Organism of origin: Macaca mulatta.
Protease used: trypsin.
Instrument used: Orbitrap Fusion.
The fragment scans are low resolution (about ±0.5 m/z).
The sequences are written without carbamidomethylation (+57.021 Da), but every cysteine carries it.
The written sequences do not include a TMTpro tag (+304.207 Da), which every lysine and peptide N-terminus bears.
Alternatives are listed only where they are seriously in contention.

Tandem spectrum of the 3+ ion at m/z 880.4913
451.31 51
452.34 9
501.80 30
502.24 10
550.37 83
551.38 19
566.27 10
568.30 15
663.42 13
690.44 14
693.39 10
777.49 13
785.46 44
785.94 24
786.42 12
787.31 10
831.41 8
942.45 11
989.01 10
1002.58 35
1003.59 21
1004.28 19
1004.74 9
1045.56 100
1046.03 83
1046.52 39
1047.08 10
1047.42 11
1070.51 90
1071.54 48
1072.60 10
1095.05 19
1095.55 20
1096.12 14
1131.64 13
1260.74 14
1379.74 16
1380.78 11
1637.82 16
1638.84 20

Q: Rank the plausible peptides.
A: VFDEFQPLVEEPQNLVK, probability 99%

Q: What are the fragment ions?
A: {"451.31": "y1", "452.34": "y1 isotope", "501.80": "y6++", "550.37": "y2", "566.27": "y7++", "663.42": "y3", "690.44": "b9++", "777.49": "y4", "785.46": "y11++", "942.45": "b5", "989.01": "b14++", "1002.58": "y6", "1003.59": "y6 isotope", "1046.03": "b15++", "1070.51": "b6", "1071.54": "b6 isotope", "1095.55": "b16++", "1131.64": "y7", "1260.74": "y8", "1379.74": "b9", "1380.78": "b9 isotope", "1637.82": "b11", "1638.84": "b11 isotope"}